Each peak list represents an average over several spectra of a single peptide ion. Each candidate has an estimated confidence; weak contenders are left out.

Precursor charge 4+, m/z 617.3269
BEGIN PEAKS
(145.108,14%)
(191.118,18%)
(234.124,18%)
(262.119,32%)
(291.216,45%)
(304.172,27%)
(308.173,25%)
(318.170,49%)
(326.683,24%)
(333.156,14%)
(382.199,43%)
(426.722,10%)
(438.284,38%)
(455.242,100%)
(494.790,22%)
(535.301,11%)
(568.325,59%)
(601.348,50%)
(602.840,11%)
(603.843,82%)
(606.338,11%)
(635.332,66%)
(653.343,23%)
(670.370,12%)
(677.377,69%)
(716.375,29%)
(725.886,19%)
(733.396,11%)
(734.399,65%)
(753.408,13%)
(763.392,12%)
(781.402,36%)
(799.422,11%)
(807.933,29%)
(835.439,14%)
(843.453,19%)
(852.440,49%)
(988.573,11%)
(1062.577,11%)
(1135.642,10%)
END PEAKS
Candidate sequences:
  [iTRAQ4plex]-YFPTQAFNFAFK[iTRAQ4plex]DYFK[iTRAQ4plex] (99%)
Formula: C115[13C]9H168N23[15N]3O27
Calculated mass: 2465.2785 Da
Intensity explained: 81%
Backbone bonds with an ion: 14 of 15
Order not shown by the fragments: P3-T4
Peaks accounted for: 145.108 (intact tag), 234.124 (int(FN-28)), 262.119 (int(FN)), 291.216 (y1), 308.173 (b1), 333.156 (int(AFN)), 438.284 (y2), 455.242 (b2), 494.790 (y5^2+), 535.301 (int(FK[iTRAQ4plex]D)), 568.325 (y6^2+), 601.348 (y3), 603.843 (y7^2+), 606.338 (int(AFK[iTRAQ4plex]D)), 635.332 (b4-18), 653.343 (b4), 677.377 (y8^2+), 716.375 (y4), 725.886 (y9-17^2+), 734.399 (y9^2+), 753.408 (a5), 763.392 (b5-18), 781.402 (b5), 799.422 (y10-17^2+), 807.933 (y10^2+), 843.453 (y11^2+), 852.440 (b6), 988.573 (y5), 1135.642 (y6)

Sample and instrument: The analysed material came from Plasmodium falciparum. Peptides were fragmented with HCD.